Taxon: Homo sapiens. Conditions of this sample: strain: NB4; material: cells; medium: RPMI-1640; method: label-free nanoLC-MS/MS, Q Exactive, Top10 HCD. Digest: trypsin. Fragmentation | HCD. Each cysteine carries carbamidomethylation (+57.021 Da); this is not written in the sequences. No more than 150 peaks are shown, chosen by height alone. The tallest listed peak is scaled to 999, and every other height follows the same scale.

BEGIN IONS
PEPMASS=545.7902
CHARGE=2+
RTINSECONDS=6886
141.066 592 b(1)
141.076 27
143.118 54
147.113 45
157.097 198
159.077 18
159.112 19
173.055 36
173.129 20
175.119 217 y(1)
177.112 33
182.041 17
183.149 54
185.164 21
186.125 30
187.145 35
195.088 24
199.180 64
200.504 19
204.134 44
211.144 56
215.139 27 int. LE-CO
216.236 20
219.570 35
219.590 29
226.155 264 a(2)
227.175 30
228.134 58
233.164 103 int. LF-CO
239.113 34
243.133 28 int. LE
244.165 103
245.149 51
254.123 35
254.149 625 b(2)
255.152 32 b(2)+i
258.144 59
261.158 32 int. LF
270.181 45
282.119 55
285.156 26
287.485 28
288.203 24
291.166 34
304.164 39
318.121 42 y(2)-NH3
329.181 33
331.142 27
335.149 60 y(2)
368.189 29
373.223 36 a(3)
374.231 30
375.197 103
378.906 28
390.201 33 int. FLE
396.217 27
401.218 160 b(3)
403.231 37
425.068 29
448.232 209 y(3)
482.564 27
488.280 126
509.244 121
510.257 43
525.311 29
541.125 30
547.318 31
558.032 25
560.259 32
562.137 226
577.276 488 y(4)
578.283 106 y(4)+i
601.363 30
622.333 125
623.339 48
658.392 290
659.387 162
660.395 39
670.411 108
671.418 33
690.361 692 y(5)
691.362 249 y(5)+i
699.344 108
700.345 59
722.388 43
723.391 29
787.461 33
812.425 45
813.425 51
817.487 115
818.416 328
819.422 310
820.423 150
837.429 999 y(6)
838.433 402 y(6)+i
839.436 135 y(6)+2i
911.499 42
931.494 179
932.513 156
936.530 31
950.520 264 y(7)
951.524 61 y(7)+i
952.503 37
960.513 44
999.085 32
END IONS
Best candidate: [Carbamyl]-PLFLELCR
Reliability: 99%
Modified residues: carbamylation on the N-terminus; Molecular formula: C49H79N13O13S; Calculated monoisotopic mass: 1089.5641 Da; Error: +1.6 ppm; Bond coverage: 7 of 7; From protein: Patatin-like phospholipase domain-containing protein 6 (PNPLA6, Q8IY17); Location: 202-209; Organism: Homo sapiens; Precursor neutral mass: 1089.566 Da